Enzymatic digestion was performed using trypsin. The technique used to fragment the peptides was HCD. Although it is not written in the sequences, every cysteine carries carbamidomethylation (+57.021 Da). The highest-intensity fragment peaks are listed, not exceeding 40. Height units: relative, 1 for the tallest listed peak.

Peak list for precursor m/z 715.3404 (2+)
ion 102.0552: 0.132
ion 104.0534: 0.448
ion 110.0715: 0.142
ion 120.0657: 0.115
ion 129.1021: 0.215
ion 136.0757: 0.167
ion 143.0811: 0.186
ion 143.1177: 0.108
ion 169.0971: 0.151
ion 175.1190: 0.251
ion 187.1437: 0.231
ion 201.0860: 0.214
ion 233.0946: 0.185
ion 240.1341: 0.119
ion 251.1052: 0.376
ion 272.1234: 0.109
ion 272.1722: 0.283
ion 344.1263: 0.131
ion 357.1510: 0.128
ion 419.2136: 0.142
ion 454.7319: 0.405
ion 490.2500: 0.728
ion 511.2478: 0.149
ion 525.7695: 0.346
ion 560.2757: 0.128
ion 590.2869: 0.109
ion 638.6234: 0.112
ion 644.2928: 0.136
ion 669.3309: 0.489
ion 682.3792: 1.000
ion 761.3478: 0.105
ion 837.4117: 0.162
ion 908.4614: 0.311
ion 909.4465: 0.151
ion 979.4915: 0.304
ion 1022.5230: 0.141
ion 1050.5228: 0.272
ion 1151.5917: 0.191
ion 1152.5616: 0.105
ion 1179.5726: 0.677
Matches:
- GRAPTGEPAAAAEMT: 0.99
Modified residues: none
Formula: C58H96N18O22S
Calculated monoisotopic mass: 1428.6667 Da
Precursor mass error: -0.3 ppm
Share of listed intensity explained: 63%
Cleavages seen: 7 of 14
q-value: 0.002
Precursor neutral mass: 1428.666 Da
Specificity: one end was not made by the enzyme
Residues whose order the peaks leave open: G1-E7, P8-A9
Peaks accounted for:
120.07: y1 +T
251.11: y2 +M
761.35: y8
669.33: b7
837.41: b9 +PA
419.21: b9(2+)
908.46: b10 +A
454.73: b10(2+)
979.49: b11 +A
490.25: b11(2+)
1050.52: b12 +A
525.77: b12(2+)
1179.57: b13 +E
590.29: b13(2+)
102.06: y1-H2O
233.09: y2-H2O
143.08: int(AA)
169.10: int(AP)
201.09: int(AE)
240.13: int(PAA)
272.12: int(AAE)
511.25: int(PAAAAE)
104.05: imm. M